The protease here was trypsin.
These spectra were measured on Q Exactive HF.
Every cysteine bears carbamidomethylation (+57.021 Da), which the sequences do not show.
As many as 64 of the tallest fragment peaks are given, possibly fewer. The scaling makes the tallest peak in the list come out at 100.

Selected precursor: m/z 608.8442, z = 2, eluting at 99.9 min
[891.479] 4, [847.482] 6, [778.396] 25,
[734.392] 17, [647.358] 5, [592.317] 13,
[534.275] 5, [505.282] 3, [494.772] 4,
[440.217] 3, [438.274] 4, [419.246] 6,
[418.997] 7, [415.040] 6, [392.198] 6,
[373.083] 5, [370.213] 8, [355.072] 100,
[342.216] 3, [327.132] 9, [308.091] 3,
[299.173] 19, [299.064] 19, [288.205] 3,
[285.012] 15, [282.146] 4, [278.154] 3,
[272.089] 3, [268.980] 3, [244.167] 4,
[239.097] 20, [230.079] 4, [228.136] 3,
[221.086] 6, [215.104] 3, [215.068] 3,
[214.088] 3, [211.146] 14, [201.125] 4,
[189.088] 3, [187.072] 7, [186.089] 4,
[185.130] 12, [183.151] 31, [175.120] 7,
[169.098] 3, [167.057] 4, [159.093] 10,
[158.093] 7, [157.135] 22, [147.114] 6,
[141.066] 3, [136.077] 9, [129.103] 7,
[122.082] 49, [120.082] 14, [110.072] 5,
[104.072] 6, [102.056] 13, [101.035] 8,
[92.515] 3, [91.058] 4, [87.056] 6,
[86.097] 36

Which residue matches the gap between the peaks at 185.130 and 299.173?
With a residue mass of 114.043, asparagine (N) matches the gap of 114.043.

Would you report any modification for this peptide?
No, there is none to report.

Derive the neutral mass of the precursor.
By the relation M = (m/z − 1.00728) × 2, M is 1215.674 Da.

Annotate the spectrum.
ion	m/z
y1+	175.120
y2+	288.205
y3+	419.246
y4+	534.275
y5+	647.358
y6+	734.392
y7+	847.482
b2+	185.130
b3+	299.173
b4+	370.213
y1-NH3+	158.093
b3-NH3+	282.146
a2+	157.135
a4+	342.216
immonium L/I	86.097
immonium N	87.056

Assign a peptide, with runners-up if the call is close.
ALNALSLDMIR
Certainty: 99%
Next best: n/a

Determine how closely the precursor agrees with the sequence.
Error +7.6 ppm vs. calculated m/z 608.8395.

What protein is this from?
3-hydroxyisobutyryl-CoA hydrolase, mitochondrial (IscW_ISCW010016, B7Q288, Ixodes scapularis), residues 54 to 64.

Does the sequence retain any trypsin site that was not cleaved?
None were missed.

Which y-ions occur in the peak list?
y1, y2, y3, y4, y5, y6 and y7.